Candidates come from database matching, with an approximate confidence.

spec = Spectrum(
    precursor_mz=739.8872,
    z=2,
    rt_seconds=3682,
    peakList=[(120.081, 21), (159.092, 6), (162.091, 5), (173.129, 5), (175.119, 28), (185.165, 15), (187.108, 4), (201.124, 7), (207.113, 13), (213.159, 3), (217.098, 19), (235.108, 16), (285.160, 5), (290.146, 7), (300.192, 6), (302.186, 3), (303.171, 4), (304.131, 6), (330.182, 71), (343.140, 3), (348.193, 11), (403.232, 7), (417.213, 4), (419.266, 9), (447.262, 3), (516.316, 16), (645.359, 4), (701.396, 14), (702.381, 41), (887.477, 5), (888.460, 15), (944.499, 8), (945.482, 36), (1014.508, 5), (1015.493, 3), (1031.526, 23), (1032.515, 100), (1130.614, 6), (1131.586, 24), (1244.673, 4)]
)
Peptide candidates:
  FSLVSGWGQ(+0.98)LLDR - confident, 99%
PTMs: deamidation on Q9
Calculated mass: 1477.7565 Da
Precursor mass error: +2.2 ppm
Precursor neutral mass: 1477.760 Da
Peak identities:
ion	m/z
y1 +R	175.12
y2 +D	290.15
y3 +L	403.23
y4 +L	516.32
y5 +Q(+0.98)	645.36
y6 +G	702.38
y7 +W	888.46
y8 +G	945.48
y9 +S	1032.52
y10 +V	1131.59
y11 +L	1244.67
b2 +FS	235.11
b3 +L	348.19
b4 +V	447.26
y9-H2O	1014.51
y9-NH3	1015.49
b2-H2O	217.10
b3-H2O	330.18
a2	207.11
a4	419.27
internal-SL-CO	173.13
internal-LV-CO	185.17
internal-VS	187.11
internal-SL	201.12
internal-LV	213.16
internal-SLV	300.19
immonium F	120.08
immonium W	159.09

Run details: The sample was obtained from Homo sapiens. The protein sample was treated with trypsin for digestion. Peptides were fragmented with HCD.